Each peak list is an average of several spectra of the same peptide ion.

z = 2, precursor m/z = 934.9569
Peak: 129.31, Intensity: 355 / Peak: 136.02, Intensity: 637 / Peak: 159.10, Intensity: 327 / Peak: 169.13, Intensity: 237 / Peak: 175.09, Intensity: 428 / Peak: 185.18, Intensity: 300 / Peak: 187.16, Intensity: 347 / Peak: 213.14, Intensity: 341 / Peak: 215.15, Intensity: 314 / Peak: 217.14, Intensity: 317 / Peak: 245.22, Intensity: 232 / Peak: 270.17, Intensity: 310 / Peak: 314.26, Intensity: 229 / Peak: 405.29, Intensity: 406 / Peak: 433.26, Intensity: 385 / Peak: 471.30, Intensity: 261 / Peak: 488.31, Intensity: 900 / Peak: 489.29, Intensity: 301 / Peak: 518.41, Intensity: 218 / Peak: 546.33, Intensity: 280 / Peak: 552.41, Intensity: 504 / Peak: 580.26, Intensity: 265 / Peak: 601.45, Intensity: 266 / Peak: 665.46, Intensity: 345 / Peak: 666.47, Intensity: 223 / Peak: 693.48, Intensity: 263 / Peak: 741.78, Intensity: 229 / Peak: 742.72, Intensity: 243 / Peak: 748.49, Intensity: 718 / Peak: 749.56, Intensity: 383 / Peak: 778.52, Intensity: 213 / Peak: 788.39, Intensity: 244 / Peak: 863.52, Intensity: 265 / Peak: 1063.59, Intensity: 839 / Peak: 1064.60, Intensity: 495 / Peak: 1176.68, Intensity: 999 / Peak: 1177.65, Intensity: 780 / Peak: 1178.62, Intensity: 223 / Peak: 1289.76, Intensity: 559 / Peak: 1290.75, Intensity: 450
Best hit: FPDGYILEADFLPSER (confidence 99%)
Elemental formula: C87H125N19O27
Theoretical neutral mass: 1867.8992 Da
Matched intensity: 63%
Order not fixed by the main ion series: F1-P2, D3-Y5, E8-A9, P13-E15
Fragment matches:
1176.68 → y10+
488.31 → y4+
1063.59 → y9+
1177.65 → y10+ 13C
748.49 → y6+
136.02 → imm(Y)
1289.76 → y11+
1064.60 → y9+ 13C
1290.75 → y11+ 13C
175.09 → y1+
749.56 → y6+ 13C
217.14 → a2+
489.29 → y4+ 13C
601.45 → y5+
580.26 → b5+
863.52 → y7+
693.48 → b6+
471.30 → y4-NH3+
788.39 → b7-H2O+
245.22 → b2+
778.52 → a7+

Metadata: Taxonomy: Zea mays. Fragmentation mode: HCD. Fragment m/z values are accurate only to about 0.5.